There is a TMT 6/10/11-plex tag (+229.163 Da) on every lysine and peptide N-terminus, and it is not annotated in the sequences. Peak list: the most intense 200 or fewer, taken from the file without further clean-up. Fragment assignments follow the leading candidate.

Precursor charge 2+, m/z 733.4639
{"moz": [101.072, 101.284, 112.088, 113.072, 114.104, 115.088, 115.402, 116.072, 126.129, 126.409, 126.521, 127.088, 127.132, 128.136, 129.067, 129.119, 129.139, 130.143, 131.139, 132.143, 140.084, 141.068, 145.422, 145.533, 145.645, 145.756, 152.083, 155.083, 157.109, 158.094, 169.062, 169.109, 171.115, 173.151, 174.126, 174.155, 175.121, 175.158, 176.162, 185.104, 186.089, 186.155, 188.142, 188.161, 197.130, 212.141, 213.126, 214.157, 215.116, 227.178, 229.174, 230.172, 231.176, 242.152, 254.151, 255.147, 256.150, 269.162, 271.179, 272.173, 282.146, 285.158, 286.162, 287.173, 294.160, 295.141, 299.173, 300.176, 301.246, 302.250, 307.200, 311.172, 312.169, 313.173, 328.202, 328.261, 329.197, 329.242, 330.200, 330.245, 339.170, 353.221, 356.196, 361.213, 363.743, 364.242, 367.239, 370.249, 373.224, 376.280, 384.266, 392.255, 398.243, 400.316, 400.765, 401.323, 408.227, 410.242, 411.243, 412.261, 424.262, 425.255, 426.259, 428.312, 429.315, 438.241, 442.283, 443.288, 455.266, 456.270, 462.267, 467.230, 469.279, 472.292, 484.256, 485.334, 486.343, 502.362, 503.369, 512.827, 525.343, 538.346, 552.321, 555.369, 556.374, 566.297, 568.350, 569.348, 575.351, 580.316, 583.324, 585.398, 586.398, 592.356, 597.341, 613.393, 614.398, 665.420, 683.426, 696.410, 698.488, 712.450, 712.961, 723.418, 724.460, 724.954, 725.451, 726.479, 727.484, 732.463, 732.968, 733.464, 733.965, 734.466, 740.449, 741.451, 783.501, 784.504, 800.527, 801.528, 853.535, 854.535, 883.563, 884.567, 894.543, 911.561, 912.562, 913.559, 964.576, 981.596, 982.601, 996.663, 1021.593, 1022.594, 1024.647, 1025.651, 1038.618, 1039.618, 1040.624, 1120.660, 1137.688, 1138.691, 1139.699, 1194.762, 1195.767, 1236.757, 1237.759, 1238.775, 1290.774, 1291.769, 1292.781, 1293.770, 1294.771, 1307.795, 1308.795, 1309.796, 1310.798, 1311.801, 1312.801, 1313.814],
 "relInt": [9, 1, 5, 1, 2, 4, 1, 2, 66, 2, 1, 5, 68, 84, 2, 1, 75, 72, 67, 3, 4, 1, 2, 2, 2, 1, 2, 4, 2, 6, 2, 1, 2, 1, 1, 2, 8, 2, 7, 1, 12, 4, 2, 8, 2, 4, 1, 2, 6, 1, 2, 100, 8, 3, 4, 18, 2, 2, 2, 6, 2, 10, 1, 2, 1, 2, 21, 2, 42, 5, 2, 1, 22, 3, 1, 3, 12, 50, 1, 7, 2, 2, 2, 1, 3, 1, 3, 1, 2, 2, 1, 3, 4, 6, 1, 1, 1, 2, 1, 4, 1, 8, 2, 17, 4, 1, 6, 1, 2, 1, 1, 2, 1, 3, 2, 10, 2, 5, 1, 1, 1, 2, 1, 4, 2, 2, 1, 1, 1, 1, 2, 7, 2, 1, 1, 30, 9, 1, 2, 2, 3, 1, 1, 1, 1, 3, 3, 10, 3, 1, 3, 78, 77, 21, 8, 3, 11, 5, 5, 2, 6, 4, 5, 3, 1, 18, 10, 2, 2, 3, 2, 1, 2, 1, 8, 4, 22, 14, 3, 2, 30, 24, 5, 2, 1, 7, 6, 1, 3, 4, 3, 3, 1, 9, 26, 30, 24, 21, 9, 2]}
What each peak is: y1 +R (175.121), y2 +P (272.173), y3 +G (329.197), y4 +L (442.283), y5 +L (555.369), y6 +Q (683.426), y7 +G (740.449), y8 +L (853.535), y9 +Q (981.596), y10 +G (1038.618), y11 +V (1137.688), y11 2+ (569.348), b1 +V (329.242), b2 +V (428.312), b3 +G (485.334), b4 +Q (613.393), b5 +L (726.479), b6 +G (783.501), b7 +Q (911.561), b8 +L (1024.647), b10 +LG (1194.762), y1-H2O (157.109), y1-NH3 (158.094), y2-NH3 (255.147), y3-NH3 (312.169), y4-NH3 (425.255), y5-NH3 (538.346), y7-NH3 (723.418), y9-NH3 (964.576), y10-NH3 (1021.593), y11-NH3 (1120.660), a1 (301.246), a2 (400.316), a4 (585.398), a5 (698.488), a7 (883.563), precursor-H2O 2+ (724.460), precursor-NH3 2+ (724.954), precursor 2+ (733.464), GP-CO internal (127.088), GP internal (155.083), LG internal (171.115), GQ internal (186.089), QL-CO internal (214.157), LL internal (227.178), QL internal (242.152), VGQ internal (285.158), GQL internal (299.173), GQLG internal (356.196), VGQL internal (398.243), LGQL internal (412.261), imm(Q) (101.072), imm(R-NH3) (112.088), intact tag (230.172), reporter ion (126.129), reporter ion (127.132), reporter ion (128.136), reporter ion (129.139), reporter ion (130.143), reporter ion (131.139), reporter ion M+1 (132.143), intact tag M+1 (231.176), y2-NH3 M+1 (256.150), VGQ internal M+1 (286.162), GQL internal M+1 (300.176), a1 M+1 (302.250), y3-NH3 M+1 (313.173), y3 M+1 (330.200), b1 M+1 (330.245), a2 M+1 (401.323), y4-NH3 M+1 (426.259), b2 M+1 (429.315), y4 M+1 (443.288), y5 M+1 (556.374), a4 M+1 (586.398), b4 M+1 (614.398), precursor-NH3 2+ M+1 (725.451), b5 M+1 (727.484), precursor 2+ M+1 (733.965), precursor 2+ M+2 (734.466), y7 M+1 (741.451), b6 M+1 (784.504), y8 M+1 (854.535), a7 M+1 (884.567), b7 M+1 (912.562), b7 M+2 (913.559), y9 M+1 (982.601), y10-NH3 M+1 (1022.594), b8 M+1 (1025.651), y10 M+1 (1039.618), y10 M+2 (1040.624), y11 M+1 (1138.691), y11 M+2 (1139.699), b10 M+1 (1195.767)
Peptide call: VVGQLGQLLGPR
Confidence in the match: near certain
Monoisotopic mass: 1464.8979 Da; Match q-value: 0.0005; Observed mass: 1464.913 Da; Residues the ladder does not order: none

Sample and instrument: Digestion of the proteins employed trypsin. MS/MS fragmentation: HCD.